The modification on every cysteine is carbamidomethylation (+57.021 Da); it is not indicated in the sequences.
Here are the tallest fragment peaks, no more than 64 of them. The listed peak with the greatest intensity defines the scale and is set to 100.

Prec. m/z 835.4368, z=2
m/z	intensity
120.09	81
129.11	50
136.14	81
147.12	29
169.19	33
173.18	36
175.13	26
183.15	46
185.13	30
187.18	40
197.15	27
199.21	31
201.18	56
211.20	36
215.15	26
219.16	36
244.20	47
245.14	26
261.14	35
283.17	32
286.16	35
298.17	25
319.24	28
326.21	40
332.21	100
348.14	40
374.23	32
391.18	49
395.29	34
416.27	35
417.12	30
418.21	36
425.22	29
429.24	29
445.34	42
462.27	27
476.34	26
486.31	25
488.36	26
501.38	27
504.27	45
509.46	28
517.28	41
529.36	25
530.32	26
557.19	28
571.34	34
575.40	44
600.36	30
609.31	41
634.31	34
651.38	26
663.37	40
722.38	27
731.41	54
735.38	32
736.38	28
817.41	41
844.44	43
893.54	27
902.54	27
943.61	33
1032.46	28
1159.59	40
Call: AEFYSEVLTLVVDGK
Estimated probability: 0.50
Not ruled out: AEFYSEVLTIVVDGK, probability 0.50
Precursor neutral mass: 1668.859 Da
Matched peaks under the best match: 120.09 [Imm-F], 129.11 [y(1)-H2O], 136.14 [Imm-Y], 147.12 [y(1)], 173.18 [a(2)], 183.15 [b(2)-H2O], 201.18 [b(2)], 319.24 [y(3)], 348.14 [b(3)], 418.21 [y(4)], 517.28 [y(5)], 731.41 [y(7)], 735.38 [y(13) 2+], 844.44 [y(8)], 943.61 [y(9)], 1159.59 [y(11)]

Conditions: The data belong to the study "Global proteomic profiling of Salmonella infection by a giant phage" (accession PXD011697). The specimen is from Salmonella phage SPN3US. Recorded for this sample: material: cells; medium: M9CA medium with glucose. Proteins were proteolysed with trypsin. Analysis was carried out on Orbitrap Fusion Lumos. Fragment tolerance: 0.5 m/z.